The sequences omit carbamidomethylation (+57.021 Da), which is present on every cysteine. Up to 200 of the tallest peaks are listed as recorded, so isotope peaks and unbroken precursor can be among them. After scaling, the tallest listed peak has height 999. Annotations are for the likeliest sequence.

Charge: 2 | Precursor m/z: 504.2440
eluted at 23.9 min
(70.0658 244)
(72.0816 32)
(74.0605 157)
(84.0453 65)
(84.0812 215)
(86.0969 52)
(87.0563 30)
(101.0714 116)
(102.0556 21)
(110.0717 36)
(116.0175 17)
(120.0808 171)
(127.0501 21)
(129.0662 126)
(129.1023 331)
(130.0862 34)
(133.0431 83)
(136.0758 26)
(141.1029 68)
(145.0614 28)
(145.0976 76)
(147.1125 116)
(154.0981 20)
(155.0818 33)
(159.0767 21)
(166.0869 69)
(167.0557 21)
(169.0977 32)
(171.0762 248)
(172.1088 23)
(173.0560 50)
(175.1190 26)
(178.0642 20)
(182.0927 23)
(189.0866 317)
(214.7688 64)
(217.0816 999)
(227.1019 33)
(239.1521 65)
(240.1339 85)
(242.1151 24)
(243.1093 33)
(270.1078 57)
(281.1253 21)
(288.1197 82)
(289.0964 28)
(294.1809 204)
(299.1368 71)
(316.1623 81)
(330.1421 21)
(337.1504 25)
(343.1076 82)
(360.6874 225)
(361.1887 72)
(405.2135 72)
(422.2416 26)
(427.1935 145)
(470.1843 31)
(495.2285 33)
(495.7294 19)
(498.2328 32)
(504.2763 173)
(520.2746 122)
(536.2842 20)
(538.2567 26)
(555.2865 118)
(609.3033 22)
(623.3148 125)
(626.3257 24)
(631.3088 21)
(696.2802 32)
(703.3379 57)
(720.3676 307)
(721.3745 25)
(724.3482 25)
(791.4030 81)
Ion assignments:
* 70.07 = P immonium
* 74.06 = a1+
* 84.05 = Q-NH3 immonium
* 84.08 = K-NH3 immonium
* 87.06 = N immonium
* 101.07 = Q immonium
* 120.08 = F immonium
* 141.10 = int. AP-CO
* 166.09 = y1+
* 169.10 = int. AP
* 189.09 = a2+
* 217.08 = b2+
* 243.11 = int. NQ
* 270.11 = b3-H2O+
* 281.13 = int. PSN-H2O
* 288.12 = b3+
* 294.18 = y2+
* 299.14 = int. PSN
* 330.14 = int. SNQ
* 360.69 = y6++
* 361.19 = y6++ isotope
* 405.21 = y3-NH3+
* 422.24 = y3+
* 427.19 = int. PSNQ
* 536.28 = y4+
* 555.29 = int. PSNQK
* 623.31 = y5+
* 703.34 = y6-NH3+
* 720.37 = y6+
* 721.37 = y6+ isotope
* 791.40 = y7+
Candidate: TDAPSNQKF
Probability: 0.99
Lower-ranked matches: none in contention
PTMs: none
Molecular formula: C43H66N12O16
Mass error: +1.5 ppm
Intensity explained: 63%
Backbone bonds with an ion: 7 of 8
Organism: Dreissena polymorpha
Observed mass: 1006.473 Da
Order taken from the database: T1-D2

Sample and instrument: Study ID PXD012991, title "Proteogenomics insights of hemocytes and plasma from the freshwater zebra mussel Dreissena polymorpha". The sample was sourced from Dreissena polymorpha. Proteolysis was carried out with trypsin. Acquisition instrument: Q Exactive.